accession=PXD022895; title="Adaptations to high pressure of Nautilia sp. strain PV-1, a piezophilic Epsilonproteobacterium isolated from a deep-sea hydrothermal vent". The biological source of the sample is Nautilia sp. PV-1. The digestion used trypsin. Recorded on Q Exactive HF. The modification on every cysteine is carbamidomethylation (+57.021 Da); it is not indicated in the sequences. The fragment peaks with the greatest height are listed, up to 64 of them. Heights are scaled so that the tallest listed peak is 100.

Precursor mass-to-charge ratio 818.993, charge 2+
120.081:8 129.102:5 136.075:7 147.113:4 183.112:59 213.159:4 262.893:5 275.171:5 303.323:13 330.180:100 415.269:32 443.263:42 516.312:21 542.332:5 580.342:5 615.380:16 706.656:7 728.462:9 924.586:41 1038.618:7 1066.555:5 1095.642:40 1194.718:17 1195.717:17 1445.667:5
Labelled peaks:
* 147.113 = y1 +K
* 275.171 = y2 +Q
* 516.312 = y5 +GAL
* 615.380 = y6 +V
* 728.462 = y7 +L
* 924.586 = y9 +PV
* 1038.618 = y10 +N
* 1095.642 = y11 +G
* 1194.718 = y12 +V
* 183.112 = b2 +[Delta:H(2)C(2)]-VG
* 330.180 = b3 +F
* 443.263 = b4 +I
* 542.332 = b5 +V
* 129.102 = y1-H2O
* 415.269 = a4
* 213.159 = int IV
* 120.081 = F immonium
* 1195.717 = y12 isotope
Candidates:
1. [Delta:H(2)C(2)]-VGFIVGNPVLVGALQK | high, 85%
2. anything else | very low, 15%
Explained intensity: 90%
Source protein: Aspartate amino transferase (NAMH_0469, B9L8C9)
Neutral mass: 1635.971 Da
Residues whose order the peaks leave open: V1-G2, P8-V9, G12-L14